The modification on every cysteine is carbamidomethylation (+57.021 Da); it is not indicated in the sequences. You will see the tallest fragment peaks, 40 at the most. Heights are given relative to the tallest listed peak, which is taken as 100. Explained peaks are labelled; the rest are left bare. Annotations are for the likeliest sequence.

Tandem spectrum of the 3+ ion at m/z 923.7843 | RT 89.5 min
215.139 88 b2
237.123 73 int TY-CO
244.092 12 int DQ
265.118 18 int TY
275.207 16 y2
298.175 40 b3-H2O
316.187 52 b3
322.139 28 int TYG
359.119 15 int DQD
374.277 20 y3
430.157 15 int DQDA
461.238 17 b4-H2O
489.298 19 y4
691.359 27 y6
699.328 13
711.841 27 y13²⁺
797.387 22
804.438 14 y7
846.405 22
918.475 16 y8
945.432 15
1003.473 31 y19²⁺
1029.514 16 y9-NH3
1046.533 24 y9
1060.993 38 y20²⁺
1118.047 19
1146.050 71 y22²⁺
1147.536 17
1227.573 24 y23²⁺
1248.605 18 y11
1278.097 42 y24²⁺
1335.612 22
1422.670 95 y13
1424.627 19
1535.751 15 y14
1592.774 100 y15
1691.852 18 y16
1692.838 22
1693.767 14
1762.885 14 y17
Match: TITYGLDQDAVGISSSDQNLSDDVKK
Assignment confidence: very high, 99%
Not ruled out: none in contention
PTMs: none
Chemical formula: C116H189N31O47
Theoretical neutral mass: 2768.3352 Da
Precursor mass error: -1.5 ppm
Backbone bonds with an ion: 18 of 25
Protein's organism: Bacillus atrophaeus

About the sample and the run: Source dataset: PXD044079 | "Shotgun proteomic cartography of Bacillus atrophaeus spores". The origin of the sample is Bacillus atrophaeus ATCC 9372. The protease here was trypsin. For these measurements the instrument was Q Exactive HF.